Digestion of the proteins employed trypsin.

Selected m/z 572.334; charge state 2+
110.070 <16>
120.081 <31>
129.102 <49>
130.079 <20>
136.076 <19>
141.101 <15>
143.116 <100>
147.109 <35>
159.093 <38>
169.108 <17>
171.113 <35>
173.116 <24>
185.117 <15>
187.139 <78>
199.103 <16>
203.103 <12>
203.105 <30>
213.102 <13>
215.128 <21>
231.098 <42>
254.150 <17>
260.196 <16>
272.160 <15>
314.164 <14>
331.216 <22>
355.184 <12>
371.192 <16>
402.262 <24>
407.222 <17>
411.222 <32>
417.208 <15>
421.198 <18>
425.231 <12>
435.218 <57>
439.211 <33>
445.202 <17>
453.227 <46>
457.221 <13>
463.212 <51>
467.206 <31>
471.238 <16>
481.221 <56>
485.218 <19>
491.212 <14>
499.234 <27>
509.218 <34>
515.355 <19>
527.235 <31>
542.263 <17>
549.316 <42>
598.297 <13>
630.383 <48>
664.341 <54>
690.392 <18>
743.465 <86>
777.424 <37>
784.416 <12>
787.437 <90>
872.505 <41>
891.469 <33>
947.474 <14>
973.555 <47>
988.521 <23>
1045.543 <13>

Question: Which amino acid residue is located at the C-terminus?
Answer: K, that is, lysine.

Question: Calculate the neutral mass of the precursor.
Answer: 1142.653 Da, i.e. (m/z − 1.00728) × 2.

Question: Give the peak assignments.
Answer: y2 (260.196) | y5 (515.355) | y6 (630.383) | y7 (743.465) | y8 (872.505) | y9 (973.555) | b2 (171.113) | b3 (272.160) | y1-H2O (129.102) | b3-H2O (254.150) | a2 (143.116) | internal DIAA (371.192)

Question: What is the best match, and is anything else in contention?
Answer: GLTELDIAALK (firm, 99%)

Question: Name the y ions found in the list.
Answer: y2, y5, y6, y7, y8 and y9.

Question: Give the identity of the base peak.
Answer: The signal at m/z 143.116 corresponds to a2, namely the first 2 residues (GL), charge 1+, minus CO.

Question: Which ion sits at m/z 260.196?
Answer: The peak at m/z 260.196 is assigned to y2, which represents the last 2 residues (LK), charge 1+.

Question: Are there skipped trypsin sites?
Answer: No, none.